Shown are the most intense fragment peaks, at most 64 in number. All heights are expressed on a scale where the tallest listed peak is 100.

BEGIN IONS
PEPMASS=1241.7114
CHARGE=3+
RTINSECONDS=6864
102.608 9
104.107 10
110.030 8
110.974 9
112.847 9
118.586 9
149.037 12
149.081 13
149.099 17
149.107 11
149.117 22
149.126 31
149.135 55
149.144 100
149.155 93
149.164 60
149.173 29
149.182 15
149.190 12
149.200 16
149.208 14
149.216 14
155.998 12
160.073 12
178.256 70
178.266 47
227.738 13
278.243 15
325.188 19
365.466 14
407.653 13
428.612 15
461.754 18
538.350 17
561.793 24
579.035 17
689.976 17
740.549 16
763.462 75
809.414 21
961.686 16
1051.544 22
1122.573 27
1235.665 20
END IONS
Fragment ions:
y4 763.462
b8 1122.573
b7 1051.544
b5 809.414
b9 1235.665
y2 538.350
Likeliest peptide: (+304.21)-MSASQLEALC(+57.02)PQVINAALALAAK(+304.21)PQSK(+304.21)
Match probability: 0.60
Runners-up: none

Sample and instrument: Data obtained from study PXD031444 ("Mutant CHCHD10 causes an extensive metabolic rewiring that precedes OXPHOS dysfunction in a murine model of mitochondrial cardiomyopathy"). The sample was prepared from Mus musculus. Sample conditions: material: heart. Cleavage enzyme: trypsin. Which instrument and fragmentation? Orbitrap Fusion Lumos and HCD.